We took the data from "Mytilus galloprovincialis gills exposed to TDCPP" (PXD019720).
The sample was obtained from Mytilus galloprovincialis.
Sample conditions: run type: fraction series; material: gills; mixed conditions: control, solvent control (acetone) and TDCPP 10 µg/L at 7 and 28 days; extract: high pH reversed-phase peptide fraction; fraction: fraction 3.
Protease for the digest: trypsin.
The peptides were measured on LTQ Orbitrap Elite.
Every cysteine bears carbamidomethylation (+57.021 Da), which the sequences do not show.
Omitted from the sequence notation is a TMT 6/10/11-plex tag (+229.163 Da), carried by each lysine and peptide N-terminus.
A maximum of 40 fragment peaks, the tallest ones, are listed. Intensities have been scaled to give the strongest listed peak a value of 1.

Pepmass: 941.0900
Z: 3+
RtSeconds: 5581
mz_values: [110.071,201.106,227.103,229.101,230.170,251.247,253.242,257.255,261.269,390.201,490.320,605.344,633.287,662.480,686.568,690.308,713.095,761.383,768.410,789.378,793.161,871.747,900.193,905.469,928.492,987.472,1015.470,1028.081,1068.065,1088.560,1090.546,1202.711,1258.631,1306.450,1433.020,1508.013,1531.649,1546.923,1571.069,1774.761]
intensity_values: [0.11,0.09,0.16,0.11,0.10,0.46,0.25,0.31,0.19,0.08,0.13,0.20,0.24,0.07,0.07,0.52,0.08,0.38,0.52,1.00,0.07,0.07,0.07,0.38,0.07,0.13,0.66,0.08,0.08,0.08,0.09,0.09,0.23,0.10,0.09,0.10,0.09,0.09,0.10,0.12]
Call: CQDGVPEPMCCPAGQHYDNK
Probability correct: 99%
Elemental formula: C111[13C]8H183N31[15N]2O38S4 | Theoretical neutral mass: 2820.2494 Da | Error: -0.4 ppm | Explained intensity: 65% | Organism: Mytilus galloprovincialis | Stretches of unproven order: Q2-D3, P6-E7, P8-C11, P12-A13, G14-Q15, N19-K20
Fragment matches:
110.071	immonium H
201.106	int PM-CO
227.103	int PE
229.101	int PM
230.170	cleaved tag
390.201	b1
490.320	y2
605.344	y3
633.287	b3
690.308	b4
761.383	a5
768.410	y4
789.378	b5
905.469	y5
987.472	a7
1015.470	b7
1090.546	y7
1258.631	y9